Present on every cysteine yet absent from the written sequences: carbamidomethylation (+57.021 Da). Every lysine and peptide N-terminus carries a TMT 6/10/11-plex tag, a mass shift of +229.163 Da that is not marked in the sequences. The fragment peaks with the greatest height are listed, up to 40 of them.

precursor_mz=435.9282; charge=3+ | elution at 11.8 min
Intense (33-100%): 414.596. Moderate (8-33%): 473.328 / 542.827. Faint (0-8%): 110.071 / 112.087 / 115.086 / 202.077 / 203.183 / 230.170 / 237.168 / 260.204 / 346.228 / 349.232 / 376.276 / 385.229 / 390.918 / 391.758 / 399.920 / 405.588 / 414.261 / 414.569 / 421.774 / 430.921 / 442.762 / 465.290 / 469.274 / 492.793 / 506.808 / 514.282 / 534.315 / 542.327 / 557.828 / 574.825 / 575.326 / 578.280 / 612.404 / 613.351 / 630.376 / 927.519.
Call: M[Oxidation]SNVRPK
Certainty: 99%
Elemental formula: C50[13C]8H102N14[15N]2O15S | Mass error: -1.0 ppm | Explained intensity: 66% | Backbone bonds with an ion: 5 of 6 | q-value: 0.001 | Order not shown by the fragments: V4-R5
Fragment ions: 112.09: Imm-R-NH3; 230.17: tag ion; 237.17: y2 2+; 376.28: y1; 414.60: precursor-CH4SO 3+; 421.77: y5 2+; 465.29: y6 2+; 473.33: y2; 514.28: b3-CH4SO; 578.28: b3; 612.40: y3-NH3; 613.35: b4-CH4SO

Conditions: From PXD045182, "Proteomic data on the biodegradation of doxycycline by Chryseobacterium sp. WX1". Sample source (organism): Chryseobacterium sp. P567. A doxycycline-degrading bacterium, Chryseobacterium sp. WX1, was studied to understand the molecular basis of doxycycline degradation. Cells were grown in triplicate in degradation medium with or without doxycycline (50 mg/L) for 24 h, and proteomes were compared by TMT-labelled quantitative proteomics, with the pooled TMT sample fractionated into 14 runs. Sample details: strain: WX1; material: cells; time: 24 h; medium: doxycycline degradation medium. Enzyme used for proteolysis: trypsin. MS instrument: Orbitrap Exploris 480 | fragmentation: HCD.